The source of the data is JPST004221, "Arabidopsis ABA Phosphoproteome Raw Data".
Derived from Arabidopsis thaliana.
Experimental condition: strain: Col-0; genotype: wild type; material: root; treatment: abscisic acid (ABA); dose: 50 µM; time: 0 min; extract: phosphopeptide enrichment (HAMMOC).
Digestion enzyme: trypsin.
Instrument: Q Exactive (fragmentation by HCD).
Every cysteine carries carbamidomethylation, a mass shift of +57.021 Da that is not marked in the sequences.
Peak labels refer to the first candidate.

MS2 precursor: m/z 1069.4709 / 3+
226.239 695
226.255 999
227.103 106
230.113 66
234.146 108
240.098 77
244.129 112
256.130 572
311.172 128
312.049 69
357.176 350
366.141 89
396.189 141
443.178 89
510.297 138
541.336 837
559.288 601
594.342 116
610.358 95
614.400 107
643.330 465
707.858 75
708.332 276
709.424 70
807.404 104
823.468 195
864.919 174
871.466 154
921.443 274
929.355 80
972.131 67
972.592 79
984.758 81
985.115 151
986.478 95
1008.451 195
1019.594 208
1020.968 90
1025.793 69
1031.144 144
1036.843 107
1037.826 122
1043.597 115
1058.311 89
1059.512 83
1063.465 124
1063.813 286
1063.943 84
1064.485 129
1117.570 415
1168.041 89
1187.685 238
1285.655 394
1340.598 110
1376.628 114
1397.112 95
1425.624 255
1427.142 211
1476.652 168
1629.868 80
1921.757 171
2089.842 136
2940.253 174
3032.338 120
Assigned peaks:
541.336: y5
559.288: y10^2
256.130: b3
643.330: y12^2
1117.570: y10
1285.655: y12
357.176: b4
708.332: y6
921.443: y8
1425.624: y26^2
1187.685: y12-98
1019.594: y10-98
823.468: y8-98
1921.757: b18
396.189: b5-18
510.297: y10-98^2
2089.842: b20
311.172: int(PVN)
1063.465: parent-18^3
594.342: y12-98^2
1376.628: y26-98^2
244.129: int(DK)
234.146: y2
227.103: int(PE)
807.404: y7
1397.112: y25^2
610.358: y6-98
1168.041: y21^2
443.178: int(PESE)
1059.512: y19^2
929.355: b10
707.858: y13^2
709.424: y7-98
230.113: int(ATG)
Possible sequences: {"[Acetyl]-AAATGNDDNGCFDKPESEPAPVNVS[Phospho]PPLSK": "secure"}
PTMs: acetylation on the N-terminus and phosphorylation on S25
Elemental formula: C132H205N36O53PS
Precursor mass error: -0.1 ppm
Matched intensity: 59%
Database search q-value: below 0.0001
Precursor neutral mass: 3205.391 Da